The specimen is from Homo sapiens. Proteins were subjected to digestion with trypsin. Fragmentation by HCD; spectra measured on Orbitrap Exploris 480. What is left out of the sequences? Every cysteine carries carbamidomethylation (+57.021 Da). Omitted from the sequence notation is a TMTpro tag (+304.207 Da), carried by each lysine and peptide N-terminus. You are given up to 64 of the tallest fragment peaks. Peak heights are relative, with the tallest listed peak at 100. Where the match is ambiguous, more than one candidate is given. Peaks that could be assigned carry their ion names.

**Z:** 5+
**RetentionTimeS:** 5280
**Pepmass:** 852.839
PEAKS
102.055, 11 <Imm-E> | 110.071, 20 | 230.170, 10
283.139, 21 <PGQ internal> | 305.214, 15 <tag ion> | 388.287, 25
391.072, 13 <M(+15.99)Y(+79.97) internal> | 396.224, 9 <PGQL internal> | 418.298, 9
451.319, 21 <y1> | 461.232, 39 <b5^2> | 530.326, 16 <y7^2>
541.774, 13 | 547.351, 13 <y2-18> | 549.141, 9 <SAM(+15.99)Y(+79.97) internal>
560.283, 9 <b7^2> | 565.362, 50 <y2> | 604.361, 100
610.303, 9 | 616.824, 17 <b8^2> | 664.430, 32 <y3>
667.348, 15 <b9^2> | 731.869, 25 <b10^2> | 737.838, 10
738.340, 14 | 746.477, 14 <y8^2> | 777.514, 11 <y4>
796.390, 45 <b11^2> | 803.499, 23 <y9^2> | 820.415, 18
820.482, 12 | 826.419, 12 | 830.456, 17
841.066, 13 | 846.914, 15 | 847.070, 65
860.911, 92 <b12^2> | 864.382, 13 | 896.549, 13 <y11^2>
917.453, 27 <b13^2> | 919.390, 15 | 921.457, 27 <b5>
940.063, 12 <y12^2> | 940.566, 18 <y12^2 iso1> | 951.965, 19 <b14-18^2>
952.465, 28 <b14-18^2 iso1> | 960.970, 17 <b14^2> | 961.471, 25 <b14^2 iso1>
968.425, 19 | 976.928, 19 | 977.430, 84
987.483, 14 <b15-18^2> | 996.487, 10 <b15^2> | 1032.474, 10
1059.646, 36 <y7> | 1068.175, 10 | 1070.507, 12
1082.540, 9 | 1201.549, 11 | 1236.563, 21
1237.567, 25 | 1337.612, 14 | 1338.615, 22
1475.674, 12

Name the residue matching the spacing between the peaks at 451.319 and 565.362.
The gap equals 114.043 and corresponds to asparagine (N), which has a residue mass of 114.043.

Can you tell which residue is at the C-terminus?
Lysine, K.

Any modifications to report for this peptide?
Yes, it carries oxidation on M16 and phosphorylation on Y17.

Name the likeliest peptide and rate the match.
  SREEDPTLTEEEISAM(+15.99)Y(+79.97)SSVNKPGQLVNK | 95%

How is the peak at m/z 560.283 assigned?
Peak m/z 560.283 -> b7^2: the first 7 residues (SREEDPT), charge 2+.

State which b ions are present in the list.
b5, b7, b8, b9, b10, b11, b12, b13, b14 and b15.